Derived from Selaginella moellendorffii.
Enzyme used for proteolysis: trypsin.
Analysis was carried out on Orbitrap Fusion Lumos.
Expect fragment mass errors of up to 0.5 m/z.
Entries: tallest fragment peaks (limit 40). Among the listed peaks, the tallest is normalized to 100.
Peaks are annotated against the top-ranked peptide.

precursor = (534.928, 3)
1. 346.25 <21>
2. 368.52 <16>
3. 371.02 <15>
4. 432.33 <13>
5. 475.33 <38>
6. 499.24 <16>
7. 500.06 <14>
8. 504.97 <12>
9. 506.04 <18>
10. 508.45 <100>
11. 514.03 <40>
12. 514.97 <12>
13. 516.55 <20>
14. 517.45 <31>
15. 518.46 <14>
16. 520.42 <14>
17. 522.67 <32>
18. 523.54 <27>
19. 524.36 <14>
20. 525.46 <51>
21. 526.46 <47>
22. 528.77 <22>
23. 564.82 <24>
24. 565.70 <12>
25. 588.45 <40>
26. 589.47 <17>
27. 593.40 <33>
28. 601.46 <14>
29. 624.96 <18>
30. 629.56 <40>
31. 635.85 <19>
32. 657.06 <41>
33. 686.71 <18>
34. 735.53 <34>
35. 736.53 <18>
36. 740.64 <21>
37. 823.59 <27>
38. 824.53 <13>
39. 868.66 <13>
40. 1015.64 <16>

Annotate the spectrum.
346.25 y3 | 475.33 y4 | 588.45 y5 | 735.53 y6 | 368.52 y6 2+ | 432.33 y7 2+ | 506.04 y8 2+ | 593.40 b5 | 371.02 b6 2+ | 868.66 b7 | 1015.64 b8 | 508.45 b8 2+ | 564.82 b9 2+ | 629.56 b10 2+ | 686.71 b11 2+ | 589.47 y5 iso1 | 736.53 y6 iso1

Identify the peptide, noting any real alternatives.
  HLNLDFQM[+15.9949]LENGR (almost certain, 99%)